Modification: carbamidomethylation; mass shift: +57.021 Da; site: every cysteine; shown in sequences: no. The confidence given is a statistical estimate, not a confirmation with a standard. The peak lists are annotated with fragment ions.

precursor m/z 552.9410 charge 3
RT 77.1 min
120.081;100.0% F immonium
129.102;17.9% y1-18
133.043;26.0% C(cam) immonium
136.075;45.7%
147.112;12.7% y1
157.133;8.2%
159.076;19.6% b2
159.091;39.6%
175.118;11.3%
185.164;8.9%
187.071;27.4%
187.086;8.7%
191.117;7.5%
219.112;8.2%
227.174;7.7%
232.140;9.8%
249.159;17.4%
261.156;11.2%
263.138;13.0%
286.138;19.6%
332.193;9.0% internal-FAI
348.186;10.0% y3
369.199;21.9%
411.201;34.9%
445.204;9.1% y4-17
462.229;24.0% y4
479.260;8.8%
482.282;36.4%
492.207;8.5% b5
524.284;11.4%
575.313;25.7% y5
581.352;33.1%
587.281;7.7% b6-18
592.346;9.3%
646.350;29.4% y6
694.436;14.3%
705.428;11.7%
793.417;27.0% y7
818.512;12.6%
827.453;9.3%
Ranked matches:
1) TGEGFLCVFAINNSK, high
Mods: only the fixed ones; Formula: C73H113N19O23S; Error: +2.1 ppm; Backbone bonds with an ion: 8 of 14; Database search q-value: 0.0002; Protein: GTPase NRas (NRAS, P01111); Protein positions: 74-88; Protein's organism: Homo sapiens; Observed mass: 1655.801 Da

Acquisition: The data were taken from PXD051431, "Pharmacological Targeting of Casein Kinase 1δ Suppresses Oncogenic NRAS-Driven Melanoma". Sample species: Homo sapiens. The study asks how oncogenic NRAS Q61 mutants are stabilised in melanoma and identifies CK1δ and the deubiquitinase USP46 as regulators. Tandem affinity purification coupled to mass spectrometry was used to find interactors of FLAG-S-tagged NRAS Q61R and USP46, compared with an empty vector control, in melanoma cells. Enzyme used for proteolysis: trypsin. Instrument: Q Exactive, HCD.